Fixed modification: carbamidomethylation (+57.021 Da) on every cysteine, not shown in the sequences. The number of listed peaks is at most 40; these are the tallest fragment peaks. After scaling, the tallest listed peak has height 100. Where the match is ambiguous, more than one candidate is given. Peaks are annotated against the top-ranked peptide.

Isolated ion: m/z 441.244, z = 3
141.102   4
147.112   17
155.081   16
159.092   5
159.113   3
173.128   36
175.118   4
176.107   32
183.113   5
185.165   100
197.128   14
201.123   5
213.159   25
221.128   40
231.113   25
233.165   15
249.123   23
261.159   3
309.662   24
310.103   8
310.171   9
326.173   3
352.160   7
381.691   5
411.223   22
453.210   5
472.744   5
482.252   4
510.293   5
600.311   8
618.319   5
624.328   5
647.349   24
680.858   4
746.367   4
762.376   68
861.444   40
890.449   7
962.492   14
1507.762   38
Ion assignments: 147.112 [y1], 310.171 [y2], 411.223 [y3], 510.293 [y4], 647.349 [y5], 762.376 [y6], 381.691 [y6++], 861.444 [y7], 962.492 [y8], 213.159 [b2], 472.744 [y8-H2O++], 185.165 [a2], 173.128 [int. TV-CO], 183.113 [int. TV-H2O], 201.123 [int. TV], 221.128 [int. FT-CO], 231.113 [int. FT-H2O], 233.165 [int. LF-CO], 249.123 [int. FT], 261.159 [int. LF], 352.160 [int. VN(deam)H], 453.210 [int. TVN(deam)H]
Peptide matches:
* VLFTVN(deam)HVTYK - near certain
Mods: deamidation on N6 | Elemental formula: C63H96N14O17 | Theoretical neutral mass: 1320.7078 Da | Explained intensity: 73% | Cleavages seen: 9 of 10 | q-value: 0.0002 | Source protein: Acetoacetyl-CoA synthetase (sur-5, Q21166) | Precursor neutral mass: 1320.710 Da

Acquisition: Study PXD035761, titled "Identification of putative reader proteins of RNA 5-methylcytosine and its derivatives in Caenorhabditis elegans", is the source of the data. Species of origin: Caenorhabditis elegans. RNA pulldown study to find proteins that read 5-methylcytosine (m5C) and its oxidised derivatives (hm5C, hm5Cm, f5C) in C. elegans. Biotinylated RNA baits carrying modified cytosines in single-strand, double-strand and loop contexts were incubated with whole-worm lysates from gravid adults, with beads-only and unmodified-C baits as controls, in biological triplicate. Recorded for this sample: material: whole worm lysate, RNA bait pulldown; time: gravid adult; medium: NGM plates with E. coli HB101. Proteolysis was carried out with trypsin. Instrument of acquisition: Q Exactive. Fragment m/z values are singly charged equivalents where a charge could be assigned, and as recorded otherwise.